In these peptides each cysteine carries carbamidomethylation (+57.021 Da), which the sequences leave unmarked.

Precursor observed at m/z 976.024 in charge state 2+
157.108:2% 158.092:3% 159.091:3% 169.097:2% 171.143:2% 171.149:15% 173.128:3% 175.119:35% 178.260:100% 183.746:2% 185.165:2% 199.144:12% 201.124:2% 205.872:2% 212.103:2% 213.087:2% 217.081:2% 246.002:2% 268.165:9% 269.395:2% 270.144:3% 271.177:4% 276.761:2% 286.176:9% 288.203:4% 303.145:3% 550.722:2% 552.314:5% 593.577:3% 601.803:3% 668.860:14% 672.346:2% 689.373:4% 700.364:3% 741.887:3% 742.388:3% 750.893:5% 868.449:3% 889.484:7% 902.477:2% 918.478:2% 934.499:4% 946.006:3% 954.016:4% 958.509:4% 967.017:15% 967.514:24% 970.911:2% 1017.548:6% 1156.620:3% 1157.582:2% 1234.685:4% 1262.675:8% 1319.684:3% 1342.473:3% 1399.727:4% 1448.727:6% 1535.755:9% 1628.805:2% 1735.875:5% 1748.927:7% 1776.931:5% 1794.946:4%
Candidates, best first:
1. VVSLSEYRQSLHTYLR: firm
Modifications: none | Chemical formula: C87H139N25O26 | Monoisotopic mass: 1950.0323 Da | Intensity explained: 61% | Backbone bonds with an ion: 10 of 15 | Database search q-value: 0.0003 | Protein: Nucleolar protein 56 (NOP56, O00567) | Observed mass: 1950.033 Da | Order not fixed by the main ion series: L4-E6, Y7-R8, S10-L11
Fragment annotation: 175.119: y1, 967.514: precursor-NH3++, 967.017: precursor-H2O++, 171.149: a2, 668.860: y10++, 199.144: b2, 286.176: b3, 1535.755: y12-NH3, 268.165: b3-H2O, 1262.675: b11, 1748.927: a15, 889.484: y7, 1448.727: y11-NH3, 1017.548: y8, 552.314: y4, 1776.931: b15, 1735.875: y14-NH3, 750.893: b13++, 689.373: y5, 271.177: y2-NH3, 1234.685: a11, 1399.727: b12, 288.203: y2, 934.499: b8, 1319.684: y10-NH3, 1156.620: y9-NH3, 700.364: b12++, 173.128: SL-CO internal, 868.449: y14-NH3++, 742.388: b13-H2O++ 13C, 158.092: y1-NH3, 741.887: b13-H2O++, 201.124: SL internal, 672.346: y5-NH3, 217.081: SE internal, 157.108: y1-H2O

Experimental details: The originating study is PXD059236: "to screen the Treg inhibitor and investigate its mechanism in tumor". Sample species: Homo sapiens. Proteins were digested with trypsin. Setup: Orbitrap Fusion Lumos, HCD.